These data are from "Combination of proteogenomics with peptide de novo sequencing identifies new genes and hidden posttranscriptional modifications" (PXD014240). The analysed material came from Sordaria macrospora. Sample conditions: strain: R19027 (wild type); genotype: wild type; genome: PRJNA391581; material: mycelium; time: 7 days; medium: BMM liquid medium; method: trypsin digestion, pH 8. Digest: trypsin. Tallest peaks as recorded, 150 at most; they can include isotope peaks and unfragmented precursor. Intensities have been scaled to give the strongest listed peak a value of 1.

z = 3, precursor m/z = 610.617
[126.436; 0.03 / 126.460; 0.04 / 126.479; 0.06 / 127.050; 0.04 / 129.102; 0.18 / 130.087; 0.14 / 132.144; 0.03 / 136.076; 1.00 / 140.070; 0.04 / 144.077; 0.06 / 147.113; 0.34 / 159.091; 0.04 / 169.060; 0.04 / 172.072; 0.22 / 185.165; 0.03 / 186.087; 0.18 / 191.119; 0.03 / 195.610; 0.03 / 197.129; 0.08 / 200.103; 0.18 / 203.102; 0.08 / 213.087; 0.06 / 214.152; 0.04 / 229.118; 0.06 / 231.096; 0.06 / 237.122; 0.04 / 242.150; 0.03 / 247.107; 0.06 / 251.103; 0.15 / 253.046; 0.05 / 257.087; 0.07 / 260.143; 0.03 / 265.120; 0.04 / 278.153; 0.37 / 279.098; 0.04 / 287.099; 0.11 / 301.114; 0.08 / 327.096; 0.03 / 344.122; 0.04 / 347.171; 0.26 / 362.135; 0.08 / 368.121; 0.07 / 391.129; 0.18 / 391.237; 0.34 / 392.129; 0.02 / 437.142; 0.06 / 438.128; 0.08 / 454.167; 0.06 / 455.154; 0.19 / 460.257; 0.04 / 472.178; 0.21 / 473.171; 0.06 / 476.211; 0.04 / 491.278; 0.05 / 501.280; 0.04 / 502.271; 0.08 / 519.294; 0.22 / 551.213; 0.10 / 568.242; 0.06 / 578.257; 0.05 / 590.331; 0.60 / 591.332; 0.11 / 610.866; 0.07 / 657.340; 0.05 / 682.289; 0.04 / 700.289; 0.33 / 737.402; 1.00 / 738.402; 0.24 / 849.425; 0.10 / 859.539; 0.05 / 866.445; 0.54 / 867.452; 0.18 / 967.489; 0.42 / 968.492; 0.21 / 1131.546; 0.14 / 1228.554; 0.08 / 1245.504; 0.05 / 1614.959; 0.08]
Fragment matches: 147.113 = y1 +K; 278.153 = y2 +M; 391.237 = y3 +I; 519.294 = y4 +Q; 590.331 = y5 +A; 737.402 = y6 +F; 866.445 = y7 +E; 967.489 = y8 +T; 172.072 = b2 +NG; 287.099 = b3 +D; 344.122 = b4 +G; 472.178 = b5 +Q; 700.289 = b7 +ID; 129.102 = y1-H2O; 130.087 = y1-NH3; 260.143 = y2-H2O; 502.271 = y4-NH3; 849.425 = y7-NH3; 1228.554 = y10-NH3; 327.096 = b4-NH3; 454.167 = b5-H2O; 455.154 = b5-NH3; 568.242 = b6-NH3; 144.077 = a2; 186.087 = internal GQ; 200.103 = internal AQ; 203.102 = internal TE-CO; 213.087 = internal TE-H2O; 229.118 = internal ID; 231.096 = internal TE; 237.122 = internal YT-CO; 242.150 = internal QI; 247.107 = internal YT-H2O; 251.103 = internal DY-CO; 265.120 = internal YT; 279.098 = internal DY; 301.114 = internal DGQ; 347.171 = internal FAQ; 460.257 = internal FAQI; 476.211 = internal EFAQ; 136.076 = imm. Y; 591.332 = y5 isotope; 738.402 = y6 isotope; 867.452 = y7 isotope; 968.492 = y8 isotope
Shortlist:
- NGDGQIDYTEFAQIMK - almost certain
Modified residues: none; Chemical formula: C79H120N20O28S; Matched intensity: 82%; Bonds covered: 13 of 15; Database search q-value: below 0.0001; Organism: Sordaria macrospora; Observed mass: 1828.829 Da; Order taken from the database: N1-G2, I6-D7